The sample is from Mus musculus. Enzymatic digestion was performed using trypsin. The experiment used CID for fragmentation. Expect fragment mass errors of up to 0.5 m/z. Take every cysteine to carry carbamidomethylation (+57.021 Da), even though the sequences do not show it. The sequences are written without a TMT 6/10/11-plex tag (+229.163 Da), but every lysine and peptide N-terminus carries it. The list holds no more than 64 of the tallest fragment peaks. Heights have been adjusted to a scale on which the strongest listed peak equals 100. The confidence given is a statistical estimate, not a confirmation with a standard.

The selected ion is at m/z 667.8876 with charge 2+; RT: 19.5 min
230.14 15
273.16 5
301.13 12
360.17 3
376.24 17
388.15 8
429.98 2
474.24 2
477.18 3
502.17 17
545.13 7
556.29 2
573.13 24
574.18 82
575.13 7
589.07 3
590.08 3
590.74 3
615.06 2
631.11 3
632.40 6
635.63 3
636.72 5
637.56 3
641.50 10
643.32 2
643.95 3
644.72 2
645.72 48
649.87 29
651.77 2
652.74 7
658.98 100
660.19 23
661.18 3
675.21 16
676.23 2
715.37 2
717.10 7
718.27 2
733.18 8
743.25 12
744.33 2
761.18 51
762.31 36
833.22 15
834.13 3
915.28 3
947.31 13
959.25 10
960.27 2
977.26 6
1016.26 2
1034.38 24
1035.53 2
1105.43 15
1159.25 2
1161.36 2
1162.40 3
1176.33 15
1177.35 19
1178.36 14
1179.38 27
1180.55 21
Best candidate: ASNASTPTK (confidence 99%)
Molecular formula: C51[13C]8H101N13[15N]2O19 | Monoisotopic mass: 1333.7607 Da | Share of listed intensity explained: 63% | Species: Mus musculus | Observed mass: 1333.761 Da | Stretches of unproven order: none
Peak identities: y1 = 376.24 | y2 = 477.18 | y3 = 574.18 | y4 = 675.21 | y5 = 762.31 | y6 = 833.22 | y7 = 947.31 | y8 = 1034.38 | b1 = 301.13 | b2 = 388.15 | b3 = 502.17 | b4 = 573.13 | b5 = 660.19 | b6 = 761.18 | b8 = 959.25 | b6-H2O = 743.25 | a1 = 273.16 | a2 = 360.17 | a4 = 545.13 | a6 = 733.18 | parent-H2O 2+ = 658.98 | y3 isotope = 575.13 | b5 isotope = 661.18 | y4 isotope = 676.23 | y6 isotope = 834.13 | b8 isotope = 960.27 | y8 isotope = 1035.53